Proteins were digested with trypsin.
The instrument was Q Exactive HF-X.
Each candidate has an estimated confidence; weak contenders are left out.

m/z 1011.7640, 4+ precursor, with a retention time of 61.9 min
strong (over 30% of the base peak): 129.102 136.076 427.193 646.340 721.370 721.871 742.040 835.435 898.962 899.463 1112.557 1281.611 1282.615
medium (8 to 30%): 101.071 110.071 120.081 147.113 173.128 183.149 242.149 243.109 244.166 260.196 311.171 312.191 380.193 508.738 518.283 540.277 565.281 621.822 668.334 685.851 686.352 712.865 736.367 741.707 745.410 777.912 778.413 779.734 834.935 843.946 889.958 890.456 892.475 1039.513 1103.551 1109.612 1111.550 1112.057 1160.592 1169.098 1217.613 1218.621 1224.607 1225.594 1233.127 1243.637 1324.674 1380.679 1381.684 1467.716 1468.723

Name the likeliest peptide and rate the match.
EIHHSFQHLLQALNQPSNQLQLSVGNAM(+15.99)FVQEELK [99%]

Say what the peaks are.
immonium Q at 101.071; immonium H at 110.071; immonium F at 120.081; y1-H2O at 129.102; y1 at 147.113; LQ internal at 242.149; NQ internal at 243.109; y2 at 260.196; b3 at 380.193; NQPS internal at 427.193; b8^2 at 508.738; y4 at 518.283; PSNQL internal at 540.277; b9^2 at 565.281; b10^2 at 621.822; y5 at 646.340; PSNQLQ internal at 668.334; b11^2 at 685.851; b11^2 iso1 at 686.352; b12^2 at 721.370; b12^2 iso1 at 721.871; b19^3 at 741.707; y6 at 745.410; b13^2 at 777.912; b13^2 iso1 at 778.413; b14^2 at 834.935; b14^2 iso1 at 835.435; b15-H2O^2 at 889.958; b15-NH3^2 at 890.456; y7 at 892.475; b15^2 at 898.962; b15^2 iso1 at 899.463; y8 at 1039.513; b19-NH3^2 at 1103.551; b9-H2O at 1111.550; b19^2 at 1112.057; y10-CH4SO at 1160.592; y11-CH4SO at 1217.613; y11-CH4SO iso1 at 1218.621; y11 at 1281.611; y11 iso1 at 1282.615; y12 at 1380.679; y12 iso1 at 1381.684; y13 at 1467.716; y13 iso1 at 1468.723

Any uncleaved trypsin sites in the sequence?
No missed sites.

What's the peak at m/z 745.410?
Assignment for m/z 745.410: y6, i.e. the last 6 residues (VQEELK), charge 1+.

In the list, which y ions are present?
y1, y2, y4, y5, y6, y7, y8, y11, y12 and y13.